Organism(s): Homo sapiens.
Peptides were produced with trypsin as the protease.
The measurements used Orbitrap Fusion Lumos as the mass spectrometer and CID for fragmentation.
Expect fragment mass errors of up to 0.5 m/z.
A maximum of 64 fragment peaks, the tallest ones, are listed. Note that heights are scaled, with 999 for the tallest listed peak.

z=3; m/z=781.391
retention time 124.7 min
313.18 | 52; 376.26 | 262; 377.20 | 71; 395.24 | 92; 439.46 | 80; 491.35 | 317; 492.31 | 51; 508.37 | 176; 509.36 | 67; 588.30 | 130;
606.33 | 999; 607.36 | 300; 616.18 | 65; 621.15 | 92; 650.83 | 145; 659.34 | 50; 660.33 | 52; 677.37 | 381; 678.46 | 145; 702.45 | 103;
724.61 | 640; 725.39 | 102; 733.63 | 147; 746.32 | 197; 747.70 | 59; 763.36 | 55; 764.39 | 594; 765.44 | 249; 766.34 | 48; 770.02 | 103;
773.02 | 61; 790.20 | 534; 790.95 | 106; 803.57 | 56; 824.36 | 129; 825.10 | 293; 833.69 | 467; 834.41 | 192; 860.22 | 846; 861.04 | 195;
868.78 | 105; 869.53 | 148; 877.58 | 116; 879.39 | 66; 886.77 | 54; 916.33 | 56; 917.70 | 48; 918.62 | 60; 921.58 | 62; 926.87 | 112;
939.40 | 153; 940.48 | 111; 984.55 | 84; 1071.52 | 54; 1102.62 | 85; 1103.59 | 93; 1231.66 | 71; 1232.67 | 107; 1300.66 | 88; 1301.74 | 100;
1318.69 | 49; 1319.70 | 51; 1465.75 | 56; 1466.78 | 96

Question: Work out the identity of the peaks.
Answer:
y1: 376.26
y2: 491.35
y3: 606.33
y4: 677.37
y5: 764.39
y6: 877.58
y6(2+): 439.46
y10(2+): 702.45
b4: 395.24
b5: 508.37
b10: 939.40
b11: 1102.62
b12: 1231.66
b12(2+): 616.18
b13: 1318.69
b14: 1465.75
b14(2+): 733.63
b15(2+): 790.20
b16(2+): 833.69
b17(2+): 868.78
b18(2+): 926.87
y3-H2O: 588.30
y4-H2O: 659.34
y5-H2O: 746.32
b8-H2O: 763.36
b13-H2O(2+): 650.83
b14-H2O(2+): 724.61
b16-H2O(2+): 824.36
b17-H2O(2+): 860.22
y2+i: 492.31
b5+i: 509.36
y3+i: 607.36
y4+i: 678.46
y5+i: 765.44
b10+i: 940.48
b13+i: 1319.70

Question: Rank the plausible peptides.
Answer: SPPLIGSESAYESFLSADDK[TMT6plex] - 0.99

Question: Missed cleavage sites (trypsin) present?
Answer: None were missed.

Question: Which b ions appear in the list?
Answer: b4, b5, b10, b11, b12, b13, b14, b15, b16, b17 and b18.

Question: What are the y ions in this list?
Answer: y1, y2, y3, y4, y5, y6 and y10.

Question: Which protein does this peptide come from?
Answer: Microtubule-associated protein 1B (MAP1B, P46821), residues 1400 to 1419.